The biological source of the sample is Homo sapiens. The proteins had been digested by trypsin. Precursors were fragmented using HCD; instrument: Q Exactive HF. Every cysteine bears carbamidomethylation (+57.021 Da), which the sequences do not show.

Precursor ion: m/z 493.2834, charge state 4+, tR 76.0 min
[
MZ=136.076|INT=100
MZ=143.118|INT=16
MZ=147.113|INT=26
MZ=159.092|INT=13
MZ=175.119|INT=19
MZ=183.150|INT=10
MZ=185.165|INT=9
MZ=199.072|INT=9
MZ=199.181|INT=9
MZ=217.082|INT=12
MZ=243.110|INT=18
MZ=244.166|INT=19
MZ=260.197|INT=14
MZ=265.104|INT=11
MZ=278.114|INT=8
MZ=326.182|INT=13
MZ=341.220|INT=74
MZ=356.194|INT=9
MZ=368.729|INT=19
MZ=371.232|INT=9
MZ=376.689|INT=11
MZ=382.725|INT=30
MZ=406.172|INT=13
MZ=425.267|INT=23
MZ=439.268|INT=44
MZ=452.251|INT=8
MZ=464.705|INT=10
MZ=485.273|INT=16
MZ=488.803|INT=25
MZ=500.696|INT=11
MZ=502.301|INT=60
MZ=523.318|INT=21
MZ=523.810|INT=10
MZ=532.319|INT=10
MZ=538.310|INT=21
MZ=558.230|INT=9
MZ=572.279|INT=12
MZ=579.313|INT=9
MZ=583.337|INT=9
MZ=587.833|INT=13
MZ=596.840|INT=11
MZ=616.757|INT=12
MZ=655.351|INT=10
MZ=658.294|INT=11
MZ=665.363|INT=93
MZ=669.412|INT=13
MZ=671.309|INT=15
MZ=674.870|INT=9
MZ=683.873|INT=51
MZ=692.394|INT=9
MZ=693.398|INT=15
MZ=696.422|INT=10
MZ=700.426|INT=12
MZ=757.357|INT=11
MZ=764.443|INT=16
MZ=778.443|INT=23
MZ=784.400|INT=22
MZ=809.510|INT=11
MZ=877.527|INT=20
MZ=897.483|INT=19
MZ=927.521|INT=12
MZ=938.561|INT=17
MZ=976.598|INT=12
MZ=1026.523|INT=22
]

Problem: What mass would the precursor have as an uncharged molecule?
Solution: It is 1969.104 Da, since (m/z − 1.00728) × 4 gives that value.

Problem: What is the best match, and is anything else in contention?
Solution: KTLGHNLLVSELYNQLK
Confidence: 99%

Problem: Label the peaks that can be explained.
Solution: imm(Y) = 136.08; y1 = 147.11; int(SE-H2O) = 199.07; int(SE) = 217.08; int(NQ) = 243.11; y2 = 260.20; int(YN) = 278.11; b6 2+ = 326.18; int(NLL) = 341.22; int(NQL) = 356.19; y3-NH3 = 371.23; b7 2+ = 382.73; int(YNQ) = 406.17; b8 2+ = 439.27; y4-NH3 = 485.27; b9 2+ = 488.80; y4 = 502.30; b10 2+ = 532.32; b11-H2O 2+ = 587.83; b11 2+ = 596.84; y5 = 665.36; b7 = 764.44; y6 = 778.44; b8 = 877.53; b9 = 976.60

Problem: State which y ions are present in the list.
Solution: y1, y2, y4, y5 and y6.